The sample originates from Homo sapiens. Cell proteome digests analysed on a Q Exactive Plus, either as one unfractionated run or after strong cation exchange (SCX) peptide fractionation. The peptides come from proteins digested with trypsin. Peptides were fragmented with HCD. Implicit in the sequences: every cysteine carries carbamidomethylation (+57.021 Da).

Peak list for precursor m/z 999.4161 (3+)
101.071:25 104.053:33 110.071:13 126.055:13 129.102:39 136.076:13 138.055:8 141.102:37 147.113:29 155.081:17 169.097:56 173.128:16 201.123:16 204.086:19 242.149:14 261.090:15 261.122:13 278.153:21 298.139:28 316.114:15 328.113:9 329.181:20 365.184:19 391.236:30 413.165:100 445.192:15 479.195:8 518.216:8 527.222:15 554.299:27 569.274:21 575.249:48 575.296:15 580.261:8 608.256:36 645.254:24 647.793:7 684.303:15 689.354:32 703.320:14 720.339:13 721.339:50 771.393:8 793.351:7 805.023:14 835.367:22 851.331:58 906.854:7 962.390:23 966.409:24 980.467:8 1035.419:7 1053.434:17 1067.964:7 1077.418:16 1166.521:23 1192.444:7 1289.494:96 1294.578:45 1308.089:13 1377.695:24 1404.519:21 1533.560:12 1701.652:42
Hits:
1. MEKGEPYMSIQPAEDPDDYDDGFSMK picked at isotope +1 (confidence 90%)
Mods: none; Elemental formula: C128H187N29O48S3; Explained intensity: 78%; Protein: SWI/SNF-related matrix-associated actin-dependent regulator of chromatin subfamily E member 1 (SMARCE1, Q969G3); Position in protein: 164-189; Protein's organism: Homo sapiens; Observed mass: 2995.226 Da (M+1 peak); Order not fixed by the main ion series: M1-E2, K3-E5, P6-Y7, P12-A13, Y19-D20, G22-F23
Matched peaks:
mz,ion
101.071,immonium Q
104.053,immonium M
129.102,y1-H2O
136.076,immonium Y
141.102,int(PA-CO)
147.113,y1
169.097,int(PA)
173.128,int(SI-CO)
201.123,int(SI)
242.149,int(IQ)
261.090,b2
261.122,int(PY)
278.153,y2
298.139,int(PAE)
316.114,int(AED)
328.113,int(DPD)
329.181,int(SIQ)
365.184,y3
413.165,int(PAED)
479.195,int(PYMS)
518.216,b9-H2O++
527.222,b9++
569.274,y5
575.249,b5
645.254,y11++
647.793,b11++
684.303,y6
720.339,int(PYMSIQ)
721.339,int(PYMSIQ) iso1
835.367,b7
851.331,y15++
906.854,y16-NH3++
962.390,y8
966.409,b8
1035.419,b9-H2O
1053.434,b9
1077.418,y9
1166.521,b10
1192.444,y10
1289.494,y11
1294.578,b11
1404.519,y12
1533.560,y13
1701.652,y15